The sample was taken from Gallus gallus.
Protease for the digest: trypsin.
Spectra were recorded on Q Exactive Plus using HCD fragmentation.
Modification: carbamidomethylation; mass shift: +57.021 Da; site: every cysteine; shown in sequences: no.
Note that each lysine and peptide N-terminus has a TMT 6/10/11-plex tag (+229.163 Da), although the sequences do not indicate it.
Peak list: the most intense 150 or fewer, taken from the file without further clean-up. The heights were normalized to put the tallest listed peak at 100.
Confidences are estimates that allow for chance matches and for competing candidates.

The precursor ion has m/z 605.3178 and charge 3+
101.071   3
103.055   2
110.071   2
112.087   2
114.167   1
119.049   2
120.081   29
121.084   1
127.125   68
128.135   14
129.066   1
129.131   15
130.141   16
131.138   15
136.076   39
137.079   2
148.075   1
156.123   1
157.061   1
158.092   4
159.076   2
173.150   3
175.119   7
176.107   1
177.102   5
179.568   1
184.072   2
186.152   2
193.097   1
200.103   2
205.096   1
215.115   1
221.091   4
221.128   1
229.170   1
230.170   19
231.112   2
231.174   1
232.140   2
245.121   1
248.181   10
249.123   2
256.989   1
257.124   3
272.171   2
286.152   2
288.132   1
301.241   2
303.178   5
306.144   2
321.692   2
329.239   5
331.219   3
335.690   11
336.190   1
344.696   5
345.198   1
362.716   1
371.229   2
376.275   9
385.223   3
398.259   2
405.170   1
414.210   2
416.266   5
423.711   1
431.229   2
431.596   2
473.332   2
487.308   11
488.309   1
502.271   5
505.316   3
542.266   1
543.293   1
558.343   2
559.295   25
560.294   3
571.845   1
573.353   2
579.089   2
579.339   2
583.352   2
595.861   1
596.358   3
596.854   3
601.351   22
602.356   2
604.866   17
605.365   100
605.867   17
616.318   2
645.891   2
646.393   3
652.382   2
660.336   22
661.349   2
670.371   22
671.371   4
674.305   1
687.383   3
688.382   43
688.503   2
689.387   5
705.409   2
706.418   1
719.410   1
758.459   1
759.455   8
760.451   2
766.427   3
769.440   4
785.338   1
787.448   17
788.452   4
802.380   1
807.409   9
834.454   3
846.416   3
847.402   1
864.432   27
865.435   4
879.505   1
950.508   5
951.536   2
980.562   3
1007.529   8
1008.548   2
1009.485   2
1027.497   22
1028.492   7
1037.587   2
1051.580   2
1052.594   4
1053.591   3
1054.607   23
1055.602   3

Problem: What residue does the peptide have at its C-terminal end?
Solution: Arginine (R).

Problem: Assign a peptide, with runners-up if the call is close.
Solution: VSANSVYGFTGAQAGR
Assignment confidence: confident, 99%
Could also be: none found

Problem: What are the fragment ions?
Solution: 175.119 [y1], 232.140 [y2], 303.178 [y3], 431.229 [y4], 502.271 [y5], 559.295 [y6], 660.336 [y7], 807.409 [y8], 864.432 [y9], 1027.497 [y10], 329.239 [b1], 416.266 [b2], 487.308 [b3], 601.351 [b4], 688.382 [b5], 787.448 [b6], 950.508 [b7], 1007.529 [b8], 158.092 [y1-NH3], 215.115 [y2-NH3], 286.152 [y3-NH3], 414.210 [y4-NH3], 542.266 [y6-NH3], 846.416 [y9-H2O], 847.402 [y9-NH3], 423.711 [y9-H2O++], 1009.485 [y10-H2O], 398.259 [b2-H2O], 670.371 [b5-H2O], 769.440 [b6-H2O], 301.241 [a1], 573.353 [a4], 759.455 [a6], 129.066 [internal GA], 159.076 [internal SA], 177.102 [internal GF-CO], 193.097 [internal YG-CO], 200.103 [internal AQ], 205.096 [internal GF], 221.091 [internal YG], 221.128 [internal FT-CO], 231.112 [internal FT-H2O], 249.123 [internal FT], 257.124 [internal GAQ], 288.132 [internal GFT-H2O], 306.144 [internal GFT], 101.071 [Imm-Q], 112.087 [Imm-R-NH3], 120.081 [Imm-F], 136.076 [Imm-Y], 230.170 [whole tag], 127.125 [tag reporter], 128.135 [tag reporter], 129.131 [tag reporter], 130.141 [tag reporter], 131.138 [tag reporter], 121.084 [Imm-F M+1], 137.079 [Imm-Y M+1], 231.174 [whole tag M+1], 488.309 [b3 M+1], 560.294 [y6 M+1], 602.356 [b4 M+1], 671.371 [b5-H2O M+1], 689.387 [b5 M+1], 788.452 [b6 M+1], 865.435 [y9 M+1], 1028.492 [y10 M+1]